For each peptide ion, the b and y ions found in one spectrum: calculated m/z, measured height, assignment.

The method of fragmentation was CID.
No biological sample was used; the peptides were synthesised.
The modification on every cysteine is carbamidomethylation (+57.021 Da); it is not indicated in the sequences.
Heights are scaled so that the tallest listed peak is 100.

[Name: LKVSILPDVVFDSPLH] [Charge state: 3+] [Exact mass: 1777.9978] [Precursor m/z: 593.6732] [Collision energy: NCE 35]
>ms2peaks
1) (171.131 | 1) b3^2
2) (227.126 | 1) y4^2
3) (242.186 | 3) b2
4) (269.161 | 2) y2
5) (271.189 | 1) b5^2
6) (341.255 | 4) b3
7) (358.174 | 27) y6^2
8) (366.214 | 9) y3
9) (376.257 | 2) b7^2
10) (407.708 | 21) y7^2
11) (428.287 | 22) b4
12) (433.771 | 3) b8^2
13) (453.246 | 27) y4
14) (457.243 | 3) y8^2
15) (483.305 | 19) b9^2
16) (532.839 | 46) b10^2
17) (541.371 | 36) b5
18) (563.282 | 25) y10^2
19) (568.273 | 59) y5
20) (606.374 | 3) b11^2
21) (619.824 | 15) y11^2
22) (654.455 | 23) b6
23) (663.887 | 23) b12^2
24) (676.366 | 1) y12^2
25) (707.403 | 3) b13^2
26) (715.341 | 100) y6
27) (751.508 | 2) b7
28) (755.929 | 1) b14^2
29) (769.417 | 7) y14^2
30) (812.471 | 3) b15^2
31) (814.409 | 19) y7
32) (833.464 | 3) y15^2
33) (866.535 | 7) b8
34) (913.478 | 1) y8
35) (965.603 | 20) b9
36) (1028.505 | 1) y9
37) (1064.671 | 16) b10
38) (1125.557 | 1) y10
39) (1438.758 | 1) y13

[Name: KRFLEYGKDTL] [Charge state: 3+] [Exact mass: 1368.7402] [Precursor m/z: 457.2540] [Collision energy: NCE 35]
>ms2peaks
1) (132.102 | 3) y1
2) (143.105 | 1) b2^2
3) (233.150 | 14) y2
4) (267.150 | 1) y5^2
5) (273.182 | 7) b4^2
6) (285.203 | 2) b2
7) (337.703 | 22) b5^2
8) (348.682 | 60) y6^2
9) (432.272 | 3) b3
10) (447.745 | 4) b7^2
11) (469.745 | 1) y8^2
12) (476.271 | 7) y4
13) (511.793 | 21) b8^2
14) (533.293 | 100) y5
15) (543.279 | 17) y9^2
16) (545.356 | 9) b4
17) (569.306 | 32) b9^2
18) (619.830 | 31) b10^2
19) (621.330 | 21) y10^2
20) (674.398 | 18) b5
21) (696.356 | 91) y6
22) (825.399 | 8) y7
23) (837.462 | 2) b6
24) (894.483 | 2) b7
25) (938.483 | 1) y8
26) (1022.578 | 1) b8
27) (1085.551 | 1) y9

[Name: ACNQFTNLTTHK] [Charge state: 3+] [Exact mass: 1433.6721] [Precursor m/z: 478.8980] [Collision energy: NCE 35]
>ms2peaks
1) (142.589 | 1) y2^2
2) (147.113 | 2) y1
3) (193.113 | 1) y3^2
4) (232.075 | 52) b2
5) (284.172 | 4) y2
6) (300.179 | 5) y5^2
7) (346.118 | 5) b3
8) (357.201 | 13) y6^2
9) (385.219 | 13) y3
10) (407.725 | 21) y7^2
11) (474.177 | 1) b4
12) (481.259 | 1) y8^2
13) (486.267 | 41) y4
14) (545.288 | 27) y9^2
15) (599.351 | 21) y5
16) (621.245 | 18) b5
17) (644.791 | 6) b11^2
18) (682.325 | 100) y11^2
19) (713.394 | 32) y6
20) (722.293 | 4) b6
21) (814.442 | 14) y7
22) (836.336 | 12) b7
23) (949.420 | 1) b8
24) (961.510 | 15) y8
25) (1050.467 | 1) b9
26) (1089.569 | 1) y9
27) (1151.515 | 1) b10

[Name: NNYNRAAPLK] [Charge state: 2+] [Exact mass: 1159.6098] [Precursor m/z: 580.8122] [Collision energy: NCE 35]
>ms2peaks
1) (229.093 | 4) b2
2) (250.166 | 1) y5^2
3) (260.197 | 4) y2
4) (328.216 | 1) y6^2
5) (357.250 | 45) y3
6) (367.172 | 1) b6^2
7) (392.156 | 4) b3
8) (402.691 | 2) b7^2
9) (428.287 | 7) y4
10) (451.217 | 12) b8^2
11) (466.769 | 10) y8^2
12) (499.324 | 6) y5
13) (506.199 | 2) b4
14) (507.759 | 3) b9^2
15) (523.791 | 15) y9^2
16) (655.425 | 3) y6
17) (662.300 | 4) b5
18) (733.338 | 9) b6
19) (769.468 | 10) y7
20) (804.375 | 100) b7
21) (901.427 | 3) b8
22) (932.531 | 9) y8
23) (1014.512 | 39) b9
24) (1046.574 | 1) y9

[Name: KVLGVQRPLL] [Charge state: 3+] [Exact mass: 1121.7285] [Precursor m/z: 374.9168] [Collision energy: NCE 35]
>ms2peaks
1) (132.102 | 8) y1
2) (171.131 | 1) b3^2
3) (228.171 | 1) b2
4) (245.186 | 1) y2
5) (249.176 | 3) b5^2
6) (249.674 | 3) y4^2
7) (313.703 | 21) y5^2
8) (341.255 | 1) b3
9) (342.239 | 7) y3
10) (363.237 | 2) y6^2
11) (391.256 | 15) b7^2
12) (391.748 | 6) y7^2
13) (398.276 | 16) b4
14) (439.782 | 2) b8^2
15) (448.290 | 2) y8^2
16) (496.324 | 100) b9^2
17) (497.345 | 35) b5
18) (498.340 | 18) y4
19) (625.403 | 1) b6
20) (626.398 | 15) y5
21) (725.467 | 1) y6
22) (878.557 | 1) b8
23) (895.572 | 1) y8

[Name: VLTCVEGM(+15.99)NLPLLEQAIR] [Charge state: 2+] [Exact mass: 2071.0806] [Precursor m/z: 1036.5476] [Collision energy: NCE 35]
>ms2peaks
1) (288.203 | 1) y2
2) (314.207 | 1) b3
3) (359.240 | 3) y3
4) (474.238 | 1) b4
5) (487.299 | 9) y4
6) (526.827 | 1) y9^2
7) (573.307 | 2) b5
8) (616.341 | 19) y5
9) (657.366 | 1) y11^2
10) (702.349 | 3) b6
11) (729.425 | 15) y6
12) (750.398 | 1) y13^2
13) (759.371 | 1) b7
14) (799.932 | 1) y14^2
15) (842.509 | 3) y7
16) (879.948 | 5) y15^2
17) (906.406 | 4) b8
18) (930.471 | 9) y16^2
19) (939.562 | 100) y8
20) (1020.449 | 5) b9
21) (1052.646 | 12) y9
22) (1133.533 | 38) b10
23) (1166.689 | 12) y10
24) (1230.586 | 1) b11
25) (1313.725 | 3) y11
26) (1343.670 | 6) b12
27) (1370.746 | 18) y12
28) (1456.754 | 7) b13
29) (1499.789 | 12) y13
30) (1585.796 | 4) b14
31) (1598.857 | 2) y14
32) (1713.855 | 2) b15
33) (1758.888 | 1) y15
34) (1784.892 | 1) b16
35) (1859.935 | 1) y16
36) (1897.976 | 3) b17

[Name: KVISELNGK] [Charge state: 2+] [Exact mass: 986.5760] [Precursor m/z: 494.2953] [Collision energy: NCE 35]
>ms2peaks
1) (147.113 | 2) y1
2) (204.134 | 3) y2
3) (216.134 | 1) y4^2
4) (228.171 | 8) b2
5) (318.177 | 4) y3
6) (324.172 | 4) y6^2
7) (335.710 | 5) b6^2
8) (341.255 | 10) b3
9) (380.714 | 1) y7^2
10) (392.732 | 1) b7^2
11) (428.287 | 4) b4
12) (430.248 | 3) y8^2
13) (431.261 | 13) y4
14) (557.329 | 6) b5
15) (560.304 | 6) y5
16) (647.336 | 39) y6
17) (670.413 | 6) b6
18) (760.420 | 100) y7
19) (784.456 | 2) b7
20) (841.478 | 6) b8
21) (859.488 | 63) y8

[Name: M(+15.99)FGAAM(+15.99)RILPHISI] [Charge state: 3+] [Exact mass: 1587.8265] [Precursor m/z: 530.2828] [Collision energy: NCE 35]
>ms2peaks
1) (219.134 | 8) y2
2) (235.142 | 4) y4^2
3) (295.111 | 9) b2
4) (332.218 | 4) y3
5) (340.211 | 4) y6^2
6) (352.133 | 3) b3
7) (399.175 | 52) b7^2
8) (423.170 | 4) b4
9) (455.717 | 12) b8^2
10) (469.277 | 2) y4
11) (494.207 | 8) b5
12) (512.259 | 69) b9^2
13) (548.321 | 6) y9^2
14) (560.786 | 4) b10^2
15) (566.330 | 23) y5
16) (583.839 | 12) y10^2
17) (619.358 | 11) y11^2
18) (629.315 | 40) b11^2
19) (641.242 | 3) b6
20) (647.869 | 100) y12^2
21) (679.414 | 4) y6
22) (685.857 | 27) b12^2
23) (721.403 | 20) y13^2
24) (729.373 | 14) b13^2
25) (792.498 | 1) y7
26) (797.343 | 1) b7
27) (910.427 | 1) b8
28) (948.599 | 1) y8
29) (1023.511 | 3) b9
30) (1257.623 | 1) b11